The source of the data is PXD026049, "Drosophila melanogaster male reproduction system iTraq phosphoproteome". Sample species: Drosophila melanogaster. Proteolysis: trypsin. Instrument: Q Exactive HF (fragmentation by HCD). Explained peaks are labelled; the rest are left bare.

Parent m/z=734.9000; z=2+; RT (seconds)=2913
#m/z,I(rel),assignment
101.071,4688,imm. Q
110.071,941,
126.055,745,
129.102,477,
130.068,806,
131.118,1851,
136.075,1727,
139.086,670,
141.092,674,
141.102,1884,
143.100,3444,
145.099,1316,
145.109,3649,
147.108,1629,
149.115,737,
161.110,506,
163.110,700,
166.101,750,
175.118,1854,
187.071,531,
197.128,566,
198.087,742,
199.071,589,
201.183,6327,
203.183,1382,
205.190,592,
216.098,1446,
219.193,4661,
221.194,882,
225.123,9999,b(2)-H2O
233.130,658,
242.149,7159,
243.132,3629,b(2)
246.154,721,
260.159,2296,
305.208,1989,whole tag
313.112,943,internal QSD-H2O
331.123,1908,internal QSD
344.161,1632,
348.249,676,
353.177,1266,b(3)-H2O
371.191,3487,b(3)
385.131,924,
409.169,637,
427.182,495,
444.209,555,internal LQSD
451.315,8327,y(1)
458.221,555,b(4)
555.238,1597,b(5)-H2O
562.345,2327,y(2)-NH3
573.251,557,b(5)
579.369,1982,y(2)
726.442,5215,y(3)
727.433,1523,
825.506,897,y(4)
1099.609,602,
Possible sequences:
* [Acetyl]-SLQSDAVFQK[iTRAQ8plex] (0.99)
PTMs: acetylation on the N-terminus and an iTRAQ 8-plex tag on K10
Molecular formula: C58[13C]7H105N16[15N]O21
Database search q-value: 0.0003
From protein: GEO07753p1 (Dmel\CG11151, Q9VY92)
Order not shown by the fragments: S1-L2